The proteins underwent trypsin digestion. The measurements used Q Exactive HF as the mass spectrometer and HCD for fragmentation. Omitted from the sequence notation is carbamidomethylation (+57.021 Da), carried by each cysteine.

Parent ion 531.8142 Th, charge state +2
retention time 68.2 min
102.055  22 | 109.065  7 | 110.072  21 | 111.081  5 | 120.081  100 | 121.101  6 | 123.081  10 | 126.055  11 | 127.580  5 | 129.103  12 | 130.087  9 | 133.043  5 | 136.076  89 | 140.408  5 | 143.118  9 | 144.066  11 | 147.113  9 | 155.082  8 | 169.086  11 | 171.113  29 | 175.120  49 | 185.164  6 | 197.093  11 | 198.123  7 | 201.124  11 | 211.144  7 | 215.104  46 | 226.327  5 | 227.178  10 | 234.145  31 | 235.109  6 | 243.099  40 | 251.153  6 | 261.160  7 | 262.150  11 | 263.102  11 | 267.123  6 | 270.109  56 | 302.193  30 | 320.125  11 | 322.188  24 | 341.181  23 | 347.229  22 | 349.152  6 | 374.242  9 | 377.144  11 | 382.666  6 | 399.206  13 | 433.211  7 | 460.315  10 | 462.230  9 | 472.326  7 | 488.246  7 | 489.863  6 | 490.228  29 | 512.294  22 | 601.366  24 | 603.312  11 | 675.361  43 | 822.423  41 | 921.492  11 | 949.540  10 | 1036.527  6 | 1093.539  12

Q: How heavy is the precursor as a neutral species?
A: It comes to 1061.614 Da, via (m/z − 1.00728) × 2.

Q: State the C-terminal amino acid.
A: That is lysine (K).

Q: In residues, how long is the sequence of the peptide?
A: Peptide length = 10 residues.

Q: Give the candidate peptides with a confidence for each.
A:
* LGGDFIIISK (prob. 99%)

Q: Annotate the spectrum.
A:
imm F 120.08
y1-H2O 129.10
y1-NH3 130.09
a2 143.12
y1 147.11
b2 171.11
y2 234.15
GDF internal 320.13
y3 347.23
FII internal 374.24
GGDF internal 377.14
GDFI internal 433.21
y4 460.32
b5 490.23
b6 603.31
y9 949.54

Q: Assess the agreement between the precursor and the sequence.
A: The error is +1.6 ppm relative to the theoretical m/z of 531.8133.

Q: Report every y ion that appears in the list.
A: y1, y2, y3, y4 and y9.